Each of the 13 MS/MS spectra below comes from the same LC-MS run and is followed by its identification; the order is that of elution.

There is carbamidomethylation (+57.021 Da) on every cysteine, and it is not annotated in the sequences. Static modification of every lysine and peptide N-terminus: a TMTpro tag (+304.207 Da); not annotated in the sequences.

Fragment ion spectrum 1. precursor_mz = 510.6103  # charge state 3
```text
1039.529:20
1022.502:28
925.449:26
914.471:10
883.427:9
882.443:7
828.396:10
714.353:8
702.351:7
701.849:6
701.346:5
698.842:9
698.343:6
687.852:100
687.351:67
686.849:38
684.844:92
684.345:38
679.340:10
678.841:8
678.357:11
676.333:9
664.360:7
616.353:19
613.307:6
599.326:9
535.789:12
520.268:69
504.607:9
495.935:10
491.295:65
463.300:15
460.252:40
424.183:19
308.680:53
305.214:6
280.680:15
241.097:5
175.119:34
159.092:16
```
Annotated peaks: 175.119: y1; 460.252: y4; 616.353: y5; 308.680: y5(2+); 1039.529: y9; 520.268: y9(2+); 491.295: b1; 914.471: b5; 535.789: b6(2+); 678.357: b9(2+); 599.326: y5-NH3; 714.353: y6-NH3; 828.396: y7-NH3; 925.449: y8-NH3; 1022.502: y9-NH3; 463.300: a1; 504.607: parent-H2O(3+); 424.183: int(PPND); 159.092: imm(W); 305.214: intact tag
ID: WPPNDRPSTR (fairly confident)
Molecular formula: C61[13C]7H105N19[15N]2O19; Order taken from the database: P2-D5, P7-T9

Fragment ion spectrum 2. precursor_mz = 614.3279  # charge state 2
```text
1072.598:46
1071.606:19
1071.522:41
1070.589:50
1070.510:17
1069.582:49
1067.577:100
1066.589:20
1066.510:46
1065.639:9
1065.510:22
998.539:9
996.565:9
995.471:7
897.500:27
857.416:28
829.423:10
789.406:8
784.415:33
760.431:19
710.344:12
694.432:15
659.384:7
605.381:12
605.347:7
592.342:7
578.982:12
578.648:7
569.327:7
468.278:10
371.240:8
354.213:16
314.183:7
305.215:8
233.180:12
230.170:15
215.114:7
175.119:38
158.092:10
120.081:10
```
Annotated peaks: 175.119: y1; 371.240: y3; 605.347: y5; 710.344: b4; 857.416: b5; 158.092: y1-NH3; 354.213: y3-NH3; 829.423: a5; 120.081: imm(F); 305.215: intact tag
ID: GTCSFPVR (fairly confident)
Molecular formula: C47[13C]7H87N13[15N]2O15S; Protein: Numb-like protein (Numbl, O08919); Order taken from the database: G1-C3, P6-V7
Likely also present: YTSQIVGR (2+, m/z 614.35): 569.327: b2; 659.384: y6; 760.431: y7; 784.415: b4; 897.500: b5; 996.565: b6

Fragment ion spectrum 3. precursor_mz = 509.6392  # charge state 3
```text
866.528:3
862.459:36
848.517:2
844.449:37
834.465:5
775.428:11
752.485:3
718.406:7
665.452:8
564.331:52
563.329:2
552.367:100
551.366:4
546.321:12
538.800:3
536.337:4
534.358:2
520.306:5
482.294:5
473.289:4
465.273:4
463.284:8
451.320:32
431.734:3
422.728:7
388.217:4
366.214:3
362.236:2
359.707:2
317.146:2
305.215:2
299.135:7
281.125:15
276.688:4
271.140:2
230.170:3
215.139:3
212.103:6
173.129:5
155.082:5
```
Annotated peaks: 451.320: y1; 552.367: y2; 276.688: y2(2+); 665.452: y3; 752.485: y4; 866.528: y5; 775.428: b5; 862.459: b6; 534.358: y2-H2O; 848.517: y5-H2O; 844.449: b6-H2O; 520.306: a3; 834.465: a6; 215.139: int(IT); 305.215: intact tag
ID: AGDLNSITK (confident)
Molecular formula: C54[13C]14H117N13[15N]4O21; Protein: A-kinase anchor protein 6 (Akap6, Q2VEB4); Order taken from the database: A1-L4

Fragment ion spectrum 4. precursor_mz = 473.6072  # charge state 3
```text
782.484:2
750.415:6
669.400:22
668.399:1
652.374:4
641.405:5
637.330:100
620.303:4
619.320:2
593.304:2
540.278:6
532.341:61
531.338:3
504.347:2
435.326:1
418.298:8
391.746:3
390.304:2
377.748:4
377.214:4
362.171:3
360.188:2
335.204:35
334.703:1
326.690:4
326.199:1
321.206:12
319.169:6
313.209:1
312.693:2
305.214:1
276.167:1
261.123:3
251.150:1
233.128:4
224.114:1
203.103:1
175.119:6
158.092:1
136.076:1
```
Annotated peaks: 175.119: y1; 276.167: y2; 377.214: y3; 540.278: y4; 637.330: y5; 319.169: y5(2+); 750.415: y6; 418.298: b1; 532.341: b2; 669.400: b3; 335.204: b3(2+); 782.484: b4; 391.746: b4(2+); 158.092: y1-NH3; 360.188: y3-NH3; 619.320: y5-H2O; 620.303: y5-NH3; 652.374: b3-NH3; 326.199: b3-H2O(2+); 326.690: b3-NH3(2+); 390.304: a1; 504.347: a2; 641.405: a3; 203.103: int(TT); 233.128: int(PY-CO); 251.150: int(HL); 261.123: int(PY); 362.171: int(PYT); 136.076: imm(Y); 305.214: intact tag
ID: INHLPYTTR (confident)
Molecular formula: C58[13C]7H104N16[15N]2O17; Protein: Transmembrane protein 177 (Tmem177, Q8BPE4); Order taken from the database: none

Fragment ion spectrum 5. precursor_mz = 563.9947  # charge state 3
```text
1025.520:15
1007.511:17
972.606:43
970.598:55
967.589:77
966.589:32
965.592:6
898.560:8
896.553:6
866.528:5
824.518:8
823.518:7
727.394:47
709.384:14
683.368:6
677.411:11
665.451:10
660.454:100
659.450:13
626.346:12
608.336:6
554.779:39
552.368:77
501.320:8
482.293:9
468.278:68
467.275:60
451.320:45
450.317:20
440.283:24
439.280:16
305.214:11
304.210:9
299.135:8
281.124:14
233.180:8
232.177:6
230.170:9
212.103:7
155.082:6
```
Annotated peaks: 451.320: y1; 552.368: y2; 665.451: y3; 866.528: y6; 482.293: y7(2+); 468.278: b1; 626.346: b3; 727.394: b4; 1025.520: b8; 608.336: b3-H2O; 709.384: b4-H2O; 1007.511: b8-H2O; 440.283: a1; 212.103: int(PGG); 299.135: int(PGGS); 305.214: intact tag
ID: YGTTPGGSITK (confident)
Molecular formula: C63[13C]14H126N14[15N]4O23; Protein: Methylcrotonoyl-CoA carboxylase subunit alpha, mitochondrial (Mccc1, Q99MR8); Order taken from the database: G2-T3, G6-S8

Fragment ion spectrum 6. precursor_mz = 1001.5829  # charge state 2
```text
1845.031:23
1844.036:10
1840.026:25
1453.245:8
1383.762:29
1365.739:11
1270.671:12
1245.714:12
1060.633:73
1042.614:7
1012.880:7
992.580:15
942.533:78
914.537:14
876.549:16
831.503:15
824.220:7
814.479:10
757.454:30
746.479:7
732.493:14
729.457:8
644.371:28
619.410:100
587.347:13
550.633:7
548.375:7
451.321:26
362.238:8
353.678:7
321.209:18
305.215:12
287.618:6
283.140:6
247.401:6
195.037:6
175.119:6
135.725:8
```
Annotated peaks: 451.321: y1; 619.410: y3; 732.493: y4; 876.549: y6; 1060.633: y8; 1245.714: y10; 362.238: b1; 587.347: b3; 644.371: b4; 757.454: b5; 814.479: b6; 942.533: b7; 1270.671: b11; 1383.762: b12; 1042.614: y8-H2O; 1365.739: b12-H2O; 729.457: a5; 914.537: a7; 992.580: parent-H2O(2+); 283.140: int(PQG); 305.215: intact tag
ID: GPQGLGQPSGSLPAK (confident)
Molecular formula: C76[13C]14H150N20[15N]4O26; Protein: Protein bassoon (Bsn, O88737); Order taken from the database: P2-Q3, P8-S9, G10-S11, P13-A14

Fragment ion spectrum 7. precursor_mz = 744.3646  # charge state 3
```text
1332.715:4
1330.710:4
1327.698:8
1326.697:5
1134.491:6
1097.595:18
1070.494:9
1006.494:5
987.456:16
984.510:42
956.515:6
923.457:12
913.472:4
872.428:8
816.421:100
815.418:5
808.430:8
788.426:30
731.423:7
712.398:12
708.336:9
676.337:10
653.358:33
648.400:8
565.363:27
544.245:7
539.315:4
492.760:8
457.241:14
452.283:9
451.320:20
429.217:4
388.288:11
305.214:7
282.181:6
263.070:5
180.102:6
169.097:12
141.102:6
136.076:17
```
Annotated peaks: 451.320: y1; 565.363: y2; 712.398: y3; 872.428: y4; 987.456: y5; 1134.491: y6; 708.336: y9(2+); 452.283: b1; 539.315: b2; 653.358: b4; 816.421: b5; 913.472: b6; 984.510: b7; 1097.595: b8; 648.400: y3-CH4SO; 808.430: y4-CH4SO; 923.457: y5-CH4SO; 1070.494: y6-CH4SO; 676.337: y9-CH4SO(2+); 788.426: a5; 956.515: a7; 141.102: int(PA-CO); 169.097: int(PA); 263.070: int(M[+15.9949]D); 282.181: int(PAL); 429.217: int(PALM[+15.9949]); 544.245: int(PALM[+15.9949]D); 136.076: imm(Y); 305.214: intact tag
ID: FSGGYPALM[+15.9949]DCM[+15.9949]NK (confident)
Molecular formula: C84[13C]14H153N19[15N]4O29S3; Protein: Protein NipSnap homolog 1 (Nipsnap1, O55125); Order taken from the database: none

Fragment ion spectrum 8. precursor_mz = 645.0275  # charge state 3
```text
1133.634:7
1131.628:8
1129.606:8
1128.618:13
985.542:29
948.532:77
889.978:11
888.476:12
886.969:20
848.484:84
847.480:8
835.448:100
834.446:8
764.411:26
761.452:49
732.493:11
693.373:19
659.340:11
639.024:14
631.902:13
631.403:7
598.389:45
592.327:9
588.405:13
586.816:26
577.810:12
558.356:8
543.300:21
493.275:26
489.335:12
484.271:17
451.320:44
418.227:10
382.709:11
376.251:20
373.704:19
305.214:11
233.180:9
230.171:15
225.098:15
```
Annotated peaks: 451.320: y1; 598.389: y2; 761.452: y3; 848.484: y4; 985.542: y5; 493.275: y5(2+); 592.327: b3; 693.373: b4; 764.411: b5; 835.448: b6; 948.532: b7; 543.300: b8(2+); 586.816: b9(2+); 484.271: y5-H2O(2+); 577.810: b9-H2O(2+); 659.340: b10-H2O(2+); 639.024: parent-H2O(3+); 225.098: int(HS); 305.214: intact tag
ID: SEATAAIHSYFK (confident)
Molecular formula: C76[13C]14H139N17[15N]4O25; Protein: Asparaginyl-tRNA synthetase (Nars2, Q8BGV0); Order taken from the database: S1-A3

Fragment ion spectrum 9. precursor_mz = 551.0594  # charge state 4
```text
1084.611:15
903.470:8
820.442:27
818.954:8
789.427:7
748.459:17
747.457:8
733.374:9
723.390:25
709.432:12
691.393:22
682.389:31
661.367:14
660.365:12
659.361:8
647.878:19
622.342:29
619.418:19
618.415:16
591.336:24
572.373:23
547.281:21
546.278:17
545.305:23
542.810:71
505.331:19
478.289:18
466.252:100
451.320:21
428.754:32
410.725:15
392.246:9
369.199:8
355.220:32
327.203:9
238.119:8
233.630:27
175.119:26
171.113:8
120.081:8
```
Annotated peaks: 175.119: y1; 369.199: y3; 466.252: y4; 233.630: y4(2+); 622.342: y6; 723.390: y7; 820.442: y8; 410.725: y8(2+); 572.373: b3; 709.432: b4; 355.220: b4(2+); 428.754: b5(2+); 478.289: b6(2+); 1084.611: b7; 542.810: b7(2+); 591.336: b8(2+); 647.878: b9(2+); 691.393: b10(2+); 818.954: b13(2+); 682.389: b10-H2O(2+); 120.081: imm(F)
ID: APVHFVEPLSPTGVPGHR (confident)
Molecular formula: C95[13C]7H158N26[15N]2O26; Protein: Calmodulin-regulated spectrin-associated protein 1 (Camsap1, A2AHC3); Order taken from the database: A1-V3, G16-H17

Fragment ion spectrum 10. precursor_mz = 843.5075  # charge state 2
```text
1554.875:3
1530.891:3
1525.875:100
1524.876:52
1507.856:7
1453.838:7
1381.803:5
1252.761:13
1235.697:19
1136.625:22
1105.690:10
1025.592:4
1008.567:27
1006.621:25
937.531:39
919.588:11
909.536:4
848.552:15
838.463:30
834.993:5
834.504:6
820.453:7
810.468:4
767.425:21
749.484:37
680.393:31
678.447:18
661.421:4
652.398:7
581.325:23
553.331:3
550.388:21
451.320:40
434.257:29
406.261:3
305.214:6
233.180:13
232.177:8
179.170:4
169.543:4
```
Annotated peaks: 451.320: y1; 550.388: y2; 678.447: y3; 749.484: y4; 848.552: y5; 919.588: y6; 1006.621: y7; 1105.690: y8; 1252.761: y9; 434.257: b1; 581.325: b2; 680.393: b3; 767.425: b4; 838.463: b5; 937.531: b6; 1008.567: b7; 1136.625: b8; 1235.697: b9; 661.421: y3-NH3; 820.453: b5-H2O; 406.261: a1; 553.331: a2; 652.398: a3; 810.468: a5; 909.536: a6; 834.504: parent-H2O(2+); 834.993: parent-NH3(2+); 305.214: intact tag
ID: EFVSAVAQVK (confident)
Molecular formula: C65[13C]14H130N14[15N]4O21; Protein: FRY like transcription coactivator (Fryl, F8VQ05); Order taken from the database: none

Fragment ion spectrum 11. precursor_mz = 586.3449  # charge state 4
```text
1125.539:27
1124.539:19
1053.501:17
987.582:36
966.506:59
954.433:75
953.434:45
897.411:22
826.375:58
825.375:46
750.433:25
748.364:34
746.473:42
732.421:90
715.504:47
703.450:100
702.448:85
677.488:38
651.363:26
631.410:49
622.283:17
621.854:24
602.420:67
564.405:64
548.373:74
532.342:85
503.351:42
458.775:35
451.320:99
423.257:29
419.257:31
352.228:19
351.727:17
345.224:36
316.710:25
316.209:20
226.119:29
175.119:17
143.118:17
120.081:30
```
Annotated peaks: 451.320: y1; 548.373: y2; 746.473: y4; 621.854: y9(2+); 732.421: b5; 987.582: b8; 631.410: y3-H2O; 316.209: y3-H2O(2+)
ID: ALGGELAAIPSSPQPTPK (fairly confident)
Molecular formula: C93[13C]14H178N22[15N]4O31; Protein: Protein piccolo (Pclo, Q9QYX7); Order taken from the database: A1-E5, L6-A8, P10-Q14, P15-T16

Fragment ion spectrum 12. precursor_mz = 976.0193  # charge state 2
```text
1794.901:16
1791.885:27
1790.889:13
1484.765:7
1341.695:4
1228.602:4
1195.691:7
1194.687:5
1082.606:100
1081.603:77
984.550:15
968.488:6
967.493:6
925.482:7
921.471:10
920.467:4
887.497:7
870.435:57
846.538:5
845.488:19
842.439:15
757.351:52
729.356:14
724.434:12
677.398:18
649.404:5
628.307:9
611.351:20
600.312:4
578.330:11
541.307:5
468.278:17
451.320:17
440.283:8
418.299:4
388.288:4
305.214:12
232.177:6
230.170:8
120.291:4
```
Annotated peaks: 451.320: y1; 611.351: y2; 724.434: y3; 887.497: y4; 984.550: y5; 1081.603: y6; 541.307: y6(2+); 1194.687: y7; 468.278: b1; 628.307: b2; 757.351: b3; 870.435: b4; 967.493: b5; 440.283: a1; 600.312: a2; 729.356: a3; 842.439: a4; 305.214: intact tag; 968.488: b5 iso1; 1082.606: y6 iso1; 1195.691: y7 iso1
ID: YCELPPYLCK (confident)
Molecular formula: C77[13C]14H141N15[15N]4O23S2; Protein: Lysophospholipase D GDPD1 (Gdpd1, Q9CRY7); Order taken from the database: none

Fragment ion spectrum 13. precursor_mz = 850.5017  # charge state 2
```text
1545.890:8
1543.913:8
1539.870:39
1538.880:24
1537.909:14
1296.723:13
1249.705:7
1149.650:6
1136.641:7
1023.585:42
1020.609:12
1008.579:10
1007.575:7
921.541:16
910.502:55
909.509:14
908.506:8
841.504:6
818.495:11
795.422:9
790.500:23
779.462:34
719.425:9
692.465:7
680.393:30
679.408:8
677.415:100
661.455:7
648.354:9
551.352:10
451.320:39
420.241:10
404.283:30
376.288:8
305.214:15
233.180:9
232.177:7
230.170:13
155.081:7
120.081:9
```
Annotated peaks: 451.320: y1; 677.415: y3; 790.500: y4; 921.541: y5; 1020.609: y6; 1149.650: y7; 1296.723: y8; 404.283: b1; 551.352: b2; 680.393: b3; 779.462: b4; 910.502: b5; 1023.585: b6; 376.288: a1; 841.504: parent-H2O(2+); 120.081: imm(F); 305.214: intact tag
ID: VFEVMLPEK (confident)
Molecular formula: C67[13C]14H132N12[15N]4O20S; Protein: Sacsin (Sacs, Q9JLC8); Order taken from the database: P7-E8

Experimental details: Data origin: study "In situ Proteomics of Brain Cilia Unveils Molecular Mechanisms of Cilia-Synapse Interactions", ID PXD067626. Organism of origin: Mus musculus. Experimental condition: extract: streptavidin-enriched biotinylated proteins; fraction: fraction 8. The peptides result from digestion with trypsin. MS/MS fragmentation: HCD.